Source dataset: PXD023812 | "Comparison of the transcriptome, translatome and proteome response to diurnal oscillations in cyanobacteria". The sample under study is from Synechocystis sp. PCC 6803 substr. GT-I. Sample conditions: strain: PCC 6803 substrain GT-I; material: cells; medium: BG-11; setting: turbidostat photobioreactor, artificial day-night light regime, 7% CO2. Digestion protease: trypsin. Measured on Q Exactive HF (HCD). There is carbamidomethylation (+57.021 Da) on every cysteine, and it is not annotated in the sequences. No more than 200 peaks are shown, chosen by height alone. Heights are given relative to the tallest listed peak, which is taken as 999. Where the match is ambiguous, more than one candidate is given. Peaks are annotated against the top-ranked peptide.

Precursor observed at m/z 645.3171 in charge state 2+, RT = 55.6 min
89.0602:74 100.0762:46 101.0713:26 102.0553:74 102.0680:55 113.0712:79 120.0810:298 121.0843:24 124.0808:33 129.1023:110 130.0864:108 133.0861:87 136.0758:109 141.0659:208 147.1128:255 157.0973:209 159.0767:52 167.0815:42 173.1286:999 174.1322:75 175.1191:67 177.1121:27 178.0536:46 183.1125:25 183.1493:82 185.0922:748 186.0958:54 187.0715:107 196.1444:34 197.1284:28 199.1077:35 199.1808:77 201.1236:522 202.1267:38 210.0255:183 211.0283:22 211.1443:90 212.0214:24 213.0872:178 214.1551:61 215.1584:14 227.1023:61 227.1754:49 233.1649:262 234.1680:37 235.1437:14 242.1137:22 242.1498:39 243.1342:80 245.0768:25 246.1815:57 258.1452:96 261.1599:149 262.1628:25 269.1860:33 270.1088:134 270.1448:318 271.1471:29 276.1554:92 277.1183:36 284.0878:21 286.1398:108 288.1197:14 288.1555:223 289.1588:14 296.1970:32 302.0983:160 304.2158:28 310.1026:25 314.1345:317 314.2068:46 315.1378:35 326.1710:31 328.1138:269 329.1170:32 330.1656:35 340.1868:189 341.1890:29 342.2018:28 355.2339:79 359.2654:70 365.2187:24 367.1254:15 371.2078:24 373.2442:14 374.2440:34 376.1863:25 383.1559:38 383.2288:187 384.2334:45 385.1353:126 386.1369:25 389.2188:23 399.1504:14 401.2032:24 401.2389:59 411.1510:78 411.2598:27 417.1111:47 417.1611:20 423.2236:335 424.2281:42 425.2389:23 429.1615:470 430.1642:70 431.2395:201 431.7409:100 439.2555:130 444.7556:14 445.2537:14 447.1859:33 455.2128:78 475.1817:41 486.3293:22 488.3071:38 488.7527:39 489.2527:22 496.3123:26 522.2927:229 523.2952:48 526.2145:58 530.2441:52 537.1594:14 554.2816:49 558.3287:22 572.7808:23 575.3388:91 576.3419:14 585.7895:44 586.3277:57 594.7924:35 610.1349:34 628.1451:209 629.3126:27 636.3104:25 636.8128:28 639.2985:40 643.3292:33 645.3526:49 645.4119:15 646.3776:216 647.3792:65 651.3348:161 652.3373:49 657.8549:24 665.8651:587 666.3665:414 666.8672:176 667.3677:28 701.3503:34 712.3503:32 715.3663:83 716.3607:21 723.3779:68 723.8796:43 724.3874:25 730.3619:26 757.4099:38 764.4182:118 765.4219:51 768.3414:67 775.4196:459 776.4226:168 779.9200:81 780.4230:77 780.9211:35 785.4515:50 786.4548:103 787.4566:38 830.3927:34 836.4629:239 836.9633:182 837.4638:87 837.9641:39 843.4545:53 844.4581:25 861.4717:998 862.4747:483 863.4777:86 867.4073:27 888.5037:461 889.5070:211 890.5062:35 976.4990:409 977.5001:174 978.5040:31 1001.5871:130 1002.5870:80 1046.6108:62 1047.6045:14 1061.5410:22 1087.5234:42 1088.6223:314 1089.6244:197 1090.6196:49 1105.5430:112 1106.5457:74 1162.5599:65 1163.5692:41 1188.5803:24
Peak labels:
m/z 100.0762: a1
m/z 102.0553: E immonium
m/z 120.0810: F immonium
m/z 121.0843: F immonium isotope
m/z 129.1023: y1-H2O
m/z 130.0864: y1-NH3
m/z 147.1128: y1
m/z 157.0973: a2
m/z 167.0815: b2-H2O
m/z 185.0922: b2
m/z 186.0958: b2 isotope
m/z 258.1452: y2-H2O
m/z 276.1554: y2
m/z 284.0878: internal GED-H2O
m/z 286.1398: a3
m/z 302.0983: internal GED
m/z 314.1345: b3
m/z 315.1378: b3 isotope
m/z 326.1710: y5++
m/z 340.1868: internal PLE
m/z 341.1890: internal PLE isotope
m/z 342.2018: internal LEV
m/z 376.1863: internal EVF
m/z 399.1504: internal GEDP
m/z 411.1510: b4-H2O
m/z 423.2236: y3
m/z 424.2281: y3 isotope
m/z 429.1615: b4
m/z 430.1642: b4 isotope
m/z 431.2395: y7++
m/z 431.7409: y7++ isotope
m/z 439.2555: internal PLEV
m/z 455.2128: internal EDPL
m/z 488.7527: y8++
m/z 489.2527: y8++ isotope
m/z 522.2927: y4
m/z 523.2952: y4 isotope
m/z 526.2145: b5
m/z 572.7808: y10-H2O++
m/z 586.3277: internal PLEVF
m/z 636.3104: precursor-H2O++
m/z 636.8128: precursor-H2O++ isotope
m/z 639.2985: b6
m/z 651.3348: y5
m/z 652.3373: y5 isotope
m/z 715.3663: internal PLEVFE
m/z 764.4182: y6
m/z 765.4219: y6 isotope
m/z 768.3414: b7
m/z 843.4545: y7-H2O
m/z 844.4581: y7-H2O isotope
m/z 861.4717: y7
m/z 862.4747: y7 isotope
m/z 863.4777: y7 2nd isotope
m/z 867.4073: b8
m/z 976.4990: y8
m/z 977.5001: y8 isotope
m/z 978.5040: y8 2nd isotope
m/z 1087.5234: y9-H2O
m/z 1105.5430: y9
m/z 1106.5457: y9 isotope
m/z 1162.5599: y10
m/z 1163.5692: y10 isotope
Best hit: (+26)-TGEDPLEVFEK
Estimated confidence: 0.85
Modified residues: an acetaldehyde adduct on the N-terminus | Cleavages seen: 10 of 10 | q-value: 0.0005 | Species: Synechocystis sp. | Residues the ladder does not order: none